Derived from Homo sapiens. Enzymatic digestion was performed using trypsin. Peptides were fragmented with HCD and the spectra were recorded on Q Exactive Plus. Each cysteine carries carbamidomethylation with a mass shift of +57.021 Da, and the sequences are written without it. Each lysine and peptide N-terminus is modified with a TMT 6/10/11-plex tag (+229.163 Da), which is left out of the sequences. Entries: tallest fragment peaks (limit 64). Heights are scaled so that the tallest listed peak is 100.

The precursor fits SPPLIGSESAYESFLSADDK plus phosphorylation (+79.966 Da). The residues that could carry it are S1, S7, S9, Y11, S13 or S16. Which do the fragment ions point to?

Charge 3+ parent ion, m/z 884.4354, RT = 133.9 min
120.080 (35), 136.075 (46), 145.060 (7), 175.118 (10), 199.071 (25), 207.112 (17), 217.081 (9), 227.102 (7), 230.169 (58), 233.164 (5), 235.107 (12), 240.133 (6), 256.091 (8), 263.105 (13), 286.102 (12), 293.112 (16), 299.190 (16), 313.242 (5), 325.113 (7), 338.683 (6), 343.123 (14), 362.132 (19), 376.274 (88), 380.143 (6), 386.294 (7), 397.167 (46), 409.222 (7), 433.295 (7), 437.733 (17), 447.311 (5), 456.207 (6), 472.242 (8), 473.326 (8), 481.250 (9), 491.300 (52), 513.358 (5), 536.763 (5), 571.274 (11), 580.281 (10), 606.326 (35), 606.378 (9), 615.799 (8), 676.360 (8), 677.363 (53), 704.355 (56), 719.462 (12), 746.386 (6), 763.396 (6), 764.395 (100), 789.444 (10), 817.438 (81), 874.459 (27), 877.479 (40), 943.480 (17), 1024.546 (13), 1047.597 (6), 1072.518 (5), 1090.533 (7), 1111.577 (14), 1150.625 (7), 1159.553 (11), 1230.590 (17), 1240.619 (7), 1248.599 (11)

Evidence: b1 at 397.167, b4 at 704.355 and b5 at 817.438. Fits S1. Does not fit S7. Checked against b1 at 397.167, b4 at 704.355 and b5 at 817.438: S1 fits, no fit for S9. S1, not Y11, is consistent with b1 at 397.167, b4 at 704.355 and b5 at 817.438. Site = S1; peptide = S(+79.97)PPLIGSESAYESFLSADDK.

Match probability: 99%
Annotated peaks: {"y5": 764.395, "y1": 376.274, "b5": 817.438, "cleaved tag": 230.169, "b4": 704.355, "y4": 677.363, "y2": 491.300, "b1": 397.167, "immonium Y": 136.075, "y6": 877.479, "immonium F": 120.080, "y3": 606.326, "b6": 874.459, "internal SE-H2O": 199.071, "internal YES-H2O": 362.132, "b10-H2O": 1230.590, "internal AY-CO": 207.112, "b7-H2O": 943.480, "internal YE": 293.112, "y8": 1111.577, "y7": 1024.546, "internal AY": 235.107, "b5-H3PO4": 719.462, "b10": 1248.599, "b9-H2O": 1159.553, "a5": 789.444, "internal SE": 217.081, "b4-H3PO4": 606.378, "a4": 676.360, "b10-H3PO4": 1150.625, "b8": 1090.533, "internal GS": 145.060, "y9": 1240.619, "internal YES": 380.143, "y5-H2O": 746.386, "b8-H2O": 1072.518}